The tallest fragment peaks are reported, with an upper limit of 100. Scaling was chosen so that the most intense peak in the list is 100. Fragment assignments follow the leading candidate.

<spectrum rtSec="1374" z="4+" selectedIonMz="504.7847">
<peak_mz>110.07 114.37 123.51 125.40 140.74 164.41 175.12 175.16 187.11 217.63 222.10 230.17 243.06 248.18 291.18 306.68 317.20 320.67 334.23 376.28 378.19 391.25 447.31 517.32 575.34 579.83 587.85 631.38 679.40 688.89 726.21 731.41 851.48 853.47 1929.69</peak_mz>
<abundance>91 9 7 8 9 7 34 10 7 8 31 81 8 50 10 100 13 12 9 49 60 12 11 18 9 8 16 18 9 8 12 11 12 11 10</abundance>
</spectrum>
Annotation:
y1 +K[TMT6plex] 376.28
y2 +A 447.31
y5^2+ +K[TMT6plex]DN 517.32
y7^2+ +ID 631.38
y8^2+ +D 688.89
b1 +[TMT6plex]-S 317.20
b3^2+ +WH 320.67
b4^2+ +D 378.19
immonium H 110.07
tag ion 230.17
Suggested sequence: [TMT6plex]-SWHDIDK[TMT6plex]DNAK[TMT6plex] [99%]
Formula: C81[13C]12H145N20[15N]3O26; Monoisotopic mass: 2015.1045 Da; Precursor error: +2.6 ppm; Bond coverage: 6 of 10; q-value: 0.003; From protein: Protein transport protein Sec23A (SEC23A, Q15436); Precursor neutral mass: 2015.110 Da; Order not fixed by the main ion series: W2-H3, I5-D6, K7-N9

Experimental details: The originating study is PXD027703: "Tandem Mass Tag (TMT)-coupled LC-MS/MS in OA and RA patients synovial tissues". Species of origin: Homo sapiens. Sample conditions: run type: fraction series; material: synovial tissue; mixed groups: rheumatoid arthritis pools and osteoarthritis pools; extract: high pH reversed-phase peptide fraction. The enzyme used for digestion was trypsin. Acquisition: HCD on Q Exactive.